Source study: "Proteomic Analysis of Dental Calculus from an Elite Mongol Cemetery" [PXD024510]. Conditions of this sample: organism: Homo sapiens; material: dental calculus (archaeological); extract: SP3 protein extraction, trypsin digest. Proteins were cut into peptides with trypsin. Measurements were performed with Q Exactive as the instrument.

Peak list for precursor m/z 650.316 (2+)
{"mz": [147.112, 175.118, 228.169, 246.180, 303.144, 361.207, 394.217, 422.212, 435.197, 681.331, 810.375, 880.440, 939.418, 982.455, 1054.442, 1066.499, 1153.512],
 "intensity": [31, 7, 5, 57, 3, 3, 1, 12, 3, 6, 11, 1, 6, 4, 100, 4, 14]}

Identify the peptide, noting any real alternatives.
YRDFVEEDVK
Match probability: 99%

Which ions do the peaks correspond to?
{"147.112": "y1", "246.180": "y2", "361.207": "y3", "435.197": "b3", "681.331": "b5", "810.375": "b6", "939.418": "b7", "1054.442": "b8", "1153.512": "b9", "228.169": "y2-H2O", "303.144": "b2-NH3"}

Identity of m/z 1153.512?
The ion b9 accounts for m/z 1153.512: the first 9 residues (YRDFVEEDV), charge 1+.

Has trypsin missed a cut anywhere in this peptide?
Cleavage was missed after R2, for a total of 1.

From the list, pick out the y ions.
y1, y2 and y3.

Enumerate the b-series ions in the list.
b3, b5, b6, b7, b8 and b9.